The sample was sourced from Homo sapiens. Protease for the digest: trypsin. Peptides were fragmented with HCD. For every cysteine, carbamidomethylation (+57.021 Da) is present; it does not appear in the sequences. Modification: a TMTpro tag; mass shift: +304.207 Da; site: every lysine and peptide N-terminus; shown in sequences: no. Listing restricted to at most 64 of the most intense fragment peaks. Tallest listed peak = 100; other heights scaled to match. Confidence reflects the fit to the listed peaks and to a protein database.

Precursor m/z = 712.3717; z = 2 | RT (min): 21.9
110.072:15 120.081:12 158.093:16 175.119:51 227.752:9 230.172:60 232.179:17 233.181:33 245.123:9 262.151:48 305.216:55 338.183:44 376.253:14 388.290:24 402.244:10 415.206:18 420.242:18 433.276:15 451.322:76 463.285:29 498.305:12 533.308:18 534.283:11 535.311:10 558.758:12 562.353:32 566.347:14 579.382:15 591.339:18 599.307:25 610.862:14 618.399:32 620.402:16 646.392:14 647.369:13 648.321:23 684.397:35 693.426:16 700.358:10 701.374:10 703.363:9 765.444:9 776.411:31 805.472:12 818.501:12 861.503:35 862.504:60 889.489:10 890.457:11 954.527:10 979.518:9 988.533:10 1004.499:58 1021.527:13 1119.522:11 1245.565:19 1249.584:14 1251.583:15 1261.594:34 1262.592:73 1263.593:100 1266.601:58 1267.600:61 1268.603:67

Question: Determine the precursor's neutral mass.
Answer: Subtract 1.00728 from the m/z and multiply the result by 2: 1422.729 Da.

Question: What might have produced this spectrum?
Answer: DNLELGSESR
Certainty: very strong
Other candidates: none close

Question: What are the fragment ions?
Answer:
158.093	y1-NH3
175.119	y1
245.123	y2-NH3
262.151	y2
305.216	whole tag
420.242	b1
534.283	b2
647.369	b3
703.363	p-H2O++
776.411	b4
861.503	a5
889.489	b5
890.457	y8
1004.499	y9

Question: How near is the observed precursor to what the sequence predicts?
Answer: Compared with the calculated m/z (712.3710), the error amounts to +0.9 ppm.

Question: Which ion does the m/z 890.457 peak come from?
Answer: mz=890.457; ion=y8; description=the last 8 residues (LELGSESR), charge 1+

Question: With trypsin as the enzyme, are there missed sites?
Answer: Missed cleavages: none.

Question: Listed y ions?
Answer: y1, y2, y8 and y9.